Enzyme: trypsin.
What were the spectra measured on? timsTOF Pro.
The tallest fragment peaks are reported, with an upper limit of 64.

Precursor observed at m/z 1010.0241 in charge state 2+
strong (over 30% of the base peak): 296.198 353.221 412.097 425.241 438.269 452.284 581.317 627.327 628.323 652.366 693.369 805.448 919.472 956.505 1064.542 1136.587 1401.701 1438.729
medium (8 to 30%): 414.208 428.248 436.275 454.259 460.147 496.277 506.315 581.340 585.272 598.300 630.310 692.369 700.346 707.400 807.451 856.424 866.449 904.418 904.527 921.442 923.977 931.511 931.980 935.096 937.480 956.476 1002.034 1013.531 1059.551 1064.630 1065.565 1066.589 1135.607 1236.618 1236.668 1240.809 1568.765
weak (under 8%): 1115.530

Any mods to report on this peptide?
Yes: carbamidomethylation on C11.

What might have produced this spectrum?
GVPVVEAMTAC[+57.0215]VLADAFLR
Estimated confidence: 99%

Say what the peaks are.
{"296.198": "int(VPV)", "353.221": "b4+", "425.241": "int(PVVE)", "452.284": "b5+", "496.277": "int(PVVEA)", "506.315": "y4+", "581.340": "b6+", "652.366": "b7+", "692.369": "y6+", "805.448": "y7+", "866.449": "b9-H2O+", "904.527": "y8+", "931.980": "y17++", "937.480": "b10-H2O+", "1064.542": "y9+", "1115.530": "b11+", "1135.607": "y10+", "1236.618": "y11+", "1438.729": "y13+"}

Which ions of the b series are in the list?
b4, b5, b6, b7 and b11.